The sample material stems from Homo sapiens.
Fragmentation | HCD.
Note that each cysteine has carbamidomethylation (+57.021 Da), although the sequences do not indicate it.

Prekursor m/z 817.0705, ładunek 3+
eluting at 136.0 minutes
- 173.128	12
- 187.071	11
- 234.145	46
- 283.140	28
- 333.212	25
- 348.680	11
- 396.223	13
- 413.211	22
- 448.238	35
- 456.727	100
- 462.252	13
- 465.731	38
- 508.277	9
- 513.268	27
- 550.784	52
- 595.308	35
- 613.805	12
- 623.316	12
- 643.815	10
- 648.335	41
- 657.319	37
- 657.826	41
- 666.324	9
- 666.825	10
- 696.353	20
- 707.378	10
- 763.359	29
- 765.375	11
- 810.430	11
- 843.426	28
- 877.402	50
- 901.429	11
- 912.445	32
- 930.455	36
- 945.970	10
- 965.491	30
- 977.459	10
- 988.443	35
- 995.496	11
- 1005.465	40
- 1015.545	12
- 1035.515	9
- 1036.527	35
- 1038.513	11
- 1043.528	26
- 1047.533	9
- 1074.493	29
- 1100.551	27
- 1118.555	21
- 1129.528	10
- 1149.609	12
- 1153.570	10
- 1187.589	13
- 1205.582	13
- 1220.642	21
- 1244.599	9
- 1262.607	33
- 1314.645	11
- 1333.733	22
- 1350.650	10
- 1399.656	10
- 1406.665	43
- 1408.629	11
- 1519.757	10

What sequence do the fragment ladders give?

The neutral mass of the precursor (m/z 817.0705, 3+) is 2448.190 Da.

Here is the y series, read from the C-terminus and starting from water plus a proton (19.018):
y2 234.145: +215.127 = a mass that would fit K + S
y3 333.212: +99.067 = V
y4 462.252: +129.040 = E
y5 648.335: +186.083 = W
y6 763.359: +115.024 = D
y7 877.402: +114.043 = N
y8 1005.465: +128.063 = Q
y9 1118.555: +113.090 = L/I
y10 1205.582: +87.027 = S
y11 1262.607: +57.025 = G
y13 1406.665: +144.058 = a mass that would fit G + S
y14 1519.757: +113.092 = L/I
Beyond the last y ion, up to the whole peptide (MH+): 929.44 = residues not identified by this step

The b series goes from the N-terminus, and its starting value is a proton (1.007):
b? 448.238: +447.231 = residues not identified by this step
b? 595.308: +147.070 = F
b? 696.353: +101.045 = T
b? 843.426: +147.073 = F
b? 930.455: +87.029 = S
b? 1043.528: +113.073 = L/I
b? 1100.551: +57.023 = G
b? 1187.589: +87.038 = S
b? 1244.599: +57.010 = G

Partial sequence: [447.231 Da]FTFSLGSGSLQNDWEV[215.127 Da]. Leu and Ile weigh the same, so both are written L.

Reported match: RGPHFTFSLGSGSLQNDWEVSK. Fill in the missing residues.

RGPH accounts for the 447.231 gap (calc. 447.234).
SK accounts for the 215.127 gap (calc. 215.127).
The peptide's calculated mass is 2448.182 Da.

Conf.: 99%
Annotation: 234.145 is y2; 333.212 is y3; 462.252 is y4; 648.335 is y5; 763.359 is y6; 877.402 is y7; 1005.465 is y8; 1118.555 is y9; 1205.582 is y10; 1262.607 is y11; 1406.665 is y13; 1519.757 is y14; 448.238 is b4; 595.308 is b5; 696.353 is b6; 348.680 is b6++; 843.426 is b7; 930.455 is b8; 465.731 is b8++; 1043.528 is b9; 1100.551 is b10; 550.784 is b10++; 1187.589 is b11; 1244.599 is b12; 666.324 is b13++; 901.429 is b17++; 988.443 is y8-NH3; 413.211 is b7-H2O++; 912.445 is b8-H2O; 456.727 is b8-H2O++; 513.268 is b9-H2O++; 613.805 is b12-H2O++; 1314.645 is b13-NH3; 657.319 is b13-H2O++; 657.826 is b13-NH3++; 1015.545 is a9; 666.825 is b13++ iso1